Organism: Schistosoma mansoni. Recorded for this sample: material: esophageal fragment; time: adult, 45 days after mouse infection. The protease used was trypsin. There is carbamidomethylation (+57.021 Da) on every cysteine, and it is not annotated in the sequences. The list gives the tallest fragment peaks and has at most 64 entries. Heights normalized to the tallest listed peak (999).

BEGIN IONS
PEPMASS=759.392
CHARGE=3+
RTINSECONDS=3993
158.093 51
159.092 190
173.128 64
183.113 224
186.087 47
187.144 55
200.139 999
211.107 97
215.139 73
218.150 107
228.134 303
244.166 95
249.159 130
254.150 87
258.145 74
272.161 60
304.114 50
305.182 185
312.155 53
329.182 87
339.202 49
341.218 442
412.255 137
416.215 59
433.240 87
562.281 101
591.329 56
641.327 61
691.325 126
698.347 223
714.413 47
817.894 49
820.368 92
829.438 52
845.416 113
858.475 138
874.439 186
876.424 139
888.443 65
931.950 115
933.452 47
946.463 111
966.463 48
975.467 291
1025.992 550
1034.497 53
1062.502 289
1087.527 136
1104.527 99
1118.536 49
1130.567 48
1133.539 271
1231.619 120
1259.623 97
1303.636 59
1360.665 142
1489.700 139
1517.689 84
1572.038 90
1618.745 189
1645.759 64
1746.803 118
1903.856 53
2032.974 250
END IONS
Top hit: YIKWPLQGWSATFGGGDAPPK, 90%
Formula: C109H154N26O28; Calculated mass: 2275.1426 Da; Bonds covered: 9 of 20; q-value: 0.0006; Measured neutral mass: 2275.154 Da; Order taken from the database: Y1-W4, P5-W9, S10-A11, G15-D17, P20-K21
Marked peaks: 159.092 -> Imm-W; 244.166 -> y2; 249.159 -> a2; 339.202 -> int. PLQ; 341.218 -> y3; 412.255 -> y4; 591.329 -> b4; 641.327 -> y7; 698.347 -> y8; 845.416 -> y9; 946.463 -> y10; 1104.527 -> y12; 2032.974 -> b19
Probable co-eluting peptide: NLTSDLDSLRETLEEEQSAK (3+, m/z 760.04): 218.150 -> y2; 228.134 -> b2; 305.182 -> y3; 329.182 -> b3; 416.215 -> b4; 433.240 -> y4; 562.281 -> y5; 691.325 -> y6; 820.368 -> y7; 933.452 -> y8; 1034.497 -> y9